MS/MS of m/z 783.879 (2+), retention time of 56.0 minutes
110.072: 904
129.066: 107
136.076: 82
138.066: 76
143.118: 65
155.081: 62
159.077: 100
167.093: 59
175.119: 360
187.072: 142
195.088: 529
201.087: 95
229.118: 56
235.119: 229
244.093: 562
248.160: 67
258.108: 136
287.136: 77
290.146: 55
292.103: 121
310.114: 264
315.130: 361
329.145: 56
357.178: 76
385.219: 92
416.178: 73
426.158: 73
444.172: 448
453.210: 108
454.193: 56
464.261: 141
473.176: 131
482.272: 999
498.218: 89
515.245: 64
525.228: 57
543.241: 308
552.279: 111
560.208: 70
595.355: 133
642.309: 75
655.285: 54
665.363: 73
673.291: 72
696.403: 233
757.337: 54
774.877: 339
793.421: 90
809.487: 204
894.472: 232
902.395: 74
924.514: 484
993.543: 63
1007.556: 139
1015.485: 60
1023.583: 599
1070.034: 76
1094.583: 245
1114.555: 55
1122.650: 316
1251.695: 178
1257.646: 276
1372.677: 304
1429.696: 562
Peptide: HGDYSLTQIVYDR
Probability: 0.99
Modifications: none; Calculated monoisotopic mass: 1565.7474 Da; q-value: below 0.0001; Measured neutral mass: 1565.743 Da; Residues whose order the peaks leave open: none
Assignments:
110.072: 904 "immonium H"
129.066: 107 "unknown"
136.076: 82 "immonium Y"
138.066: 76 "unknown"
143.118: 65 "unknown"
155.081: 62 "unknown"
159.077: 100 "unknown"
167.093: 59 "a2+"
175.119: 360 "y1+"
187.072: 142 "unknown"
195.088: 529 "b2+"
201.087: 95 "unknown"
229.118: 56 "unknown"
235.119: 229 "unknown"
244.093: 562 "unknown"
248.160: 67 "unknown"
258.108: 136 "unknown"
287.136: 77 "unknown"
290.146: 55 "y2+"
292.103: 121 "b3-H2O+"
310.114: 264 "b3+"
315.130: 361 "unknown"
329.145: 56 "unknown"
357.178: 76 "unknown"
385.219: 92 "unknown"
416.178: 73 "unknown"
426.158: 73 "unknown"
444.172: 448 "unknown"
453.210: 108 "y3+"
454.193: 56 "unknown"
464.261: 141 "unknown"
473.176: 131 "b4+"
482.272: 999 "unknown"
498.218: 89 "unknown"
515.245: 64 "unknown"
525.228: 57 "unknown"
543.241: 308 "unknown"
552.279: 111 "y4+"
560.208: 70 "b5+"
595.355: 133 "unknown"
642.309: 75 "unknown"
655.285: 54 "b6-H2O+"
665.363: 73 "y5+"
673.291: 72 "b6+"
696.403: 233 "unknown"
757.337: 54 "unknown"
774.877: 339 "precursor-H2O++"
793.421: 90 "y6+"
809.487: 204 "unknown"
894.472: 232 "y7+"
902.395: 74 "b8+"
924.514: 484 "unknown"
993.543: 63 "unknown"
1007.556: 139 "y8+"
1015.485: 60 "b9+"
1023.583: 599 "unknown"
1070.034: 76 "unknown"
1094.583: 245 "y9+"
1114.555: 55 "b10+"
1122.650: 316 "unknown"
1251.695: 178 "unknown"
1257.646: 276 "y10+"
1372.677: 304 "y11+"
1429.696: 562 "y12+"
Apparently also in the isolation window: DAGAEVVDITLPHTK, 2+, precursor 783.41. Ions: b2+ 187.072; b3+ 244.093; y2+ 248.160; b4+ 315.130; y3+ 385.219; b5+ 444.172; y4+ 482.272; b6+ 543.241; y5+ 595.355; b7+ 642.309; y6+ 696.403; b8+ 757.337; y7+ 809.487; y8+ 924.514; y9+ 1023.583; y10+ 1122.650; y11+ 1251.695

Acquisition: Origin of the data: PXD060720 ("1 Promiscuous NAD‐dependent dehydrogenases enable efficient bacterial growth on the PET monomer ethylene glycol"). The sample analysed here came from Paracoccus denitrificans SD1. Conditions of this sample: material: cells. Proteolytic enzyme: trypsin. Data were collected with HCD fragmentation on Orbitrap Exploris 480.